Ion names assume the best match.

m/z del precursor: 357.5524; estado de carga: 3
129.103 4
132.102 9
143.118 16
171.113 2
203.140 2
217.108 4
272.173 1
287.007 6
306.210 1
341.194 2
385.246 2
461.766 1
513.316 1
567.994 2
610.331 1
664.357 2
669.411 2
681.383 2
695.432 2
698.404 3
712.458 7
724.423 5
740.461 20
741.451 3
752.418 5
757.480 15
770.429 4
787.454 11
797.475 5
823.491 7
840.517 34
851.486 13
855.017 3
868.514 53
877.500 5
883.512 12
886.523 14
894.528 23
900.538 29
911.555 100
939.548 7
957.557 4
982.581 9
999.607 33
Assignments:
ion	m/z
y1 +L	132.10
y2 +A	203.14
y7	900.54
y8 +V	999.61
b2 +AV	171.11
b5(2+) +KRR	306.21
b6 +E	740.46
b7 +Q	868.51
b8 +A	939.55
y7-17	883.51
y8-17	982.58
b7-17	851.49
b8-17(2+)	461.77
a2	143.12
a6	712.46
a7	840.52
a8	911.56
Suggested sequence: AVKRREQAL
How sure: 0.99
Not ruled out: n/a
Formula: C45H83N17O13 | Backbone bonds with an ion: 6 of 8 | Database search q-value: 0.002 | Protein match: Bridging integrator 3 (BIN3, Q9NQY0) | Order not shown by the fragments: K3-R5

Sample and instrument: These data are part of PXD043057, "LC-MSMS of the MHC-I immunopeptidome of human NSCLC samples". Sample origin: Homo sapiens. Recorded for this sample: material: lung tumor tissue; clinical group: non-small cell lung carcinoma; extract: MHC class I immunoprecipitation (W6/32), eluted peptides. No protease digestion was performed before the peptides were measured. Source instrument: orbitrap.